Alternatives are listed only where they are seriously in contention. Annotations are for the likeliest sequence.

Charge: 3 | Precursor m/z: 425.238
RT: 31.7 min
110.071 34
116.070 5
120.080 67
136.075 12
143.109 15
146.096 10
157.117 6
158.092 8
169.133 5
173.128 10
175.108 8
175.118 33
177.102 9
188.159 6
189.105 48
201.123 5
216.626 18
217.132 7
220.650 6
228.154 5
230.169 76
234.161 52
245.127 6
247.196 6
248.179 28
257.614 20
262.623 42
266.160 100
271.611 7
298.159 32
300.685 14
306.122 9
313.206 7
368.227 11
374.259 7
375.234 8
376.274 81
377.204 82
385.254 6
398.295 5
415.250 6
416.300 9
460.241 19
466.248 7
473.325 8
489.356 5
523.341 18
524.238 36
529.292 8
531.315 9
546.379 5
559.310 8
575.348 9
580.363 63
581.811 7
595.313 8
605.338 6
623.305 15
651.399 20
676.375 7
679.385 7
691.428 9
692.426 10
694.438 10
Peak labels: 376.274 y1; 523.341 y2; 580.363 y3; 651.399 y4; 377.204 b1; 524.238 b2; 623.305 b3; 460.241 b2-CH4SO; 559.310 b3-CH4SO; 595.313 a3; 120.080 Imm-F; 230.169 tag ion
Suggested sequence: [TMT6plex]-M[Oxidation]M[Oxidation]VAGFK[TMT6plex], probability 0.99
Chemical formula: C51[13C]8H98N10[15N]2O14S2 | Backbone bonds with an ion: 6 of 6 | Source protein: Heterogeneous nuclear ribonucleoprotein U (Hnrnpu, Q8VEK3) | Position in protein: 513-519 | Taxon: Mus musculus | Residues the ladder does not order: none

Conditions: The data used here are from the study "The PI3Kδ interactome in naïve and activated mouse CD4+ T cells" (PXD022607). Sampled organism(s): Mus musculus. The sample: material: CD4+ T cell blasts; extract: streptavidin affinity purification; mixed: p110δ-AviTag vs control pull-down, unstimulated vs TCR-stimulated. Proteolytic enzyme: trypsin. Mass spectrometer Q Exactive Plus, fragmentation HCD.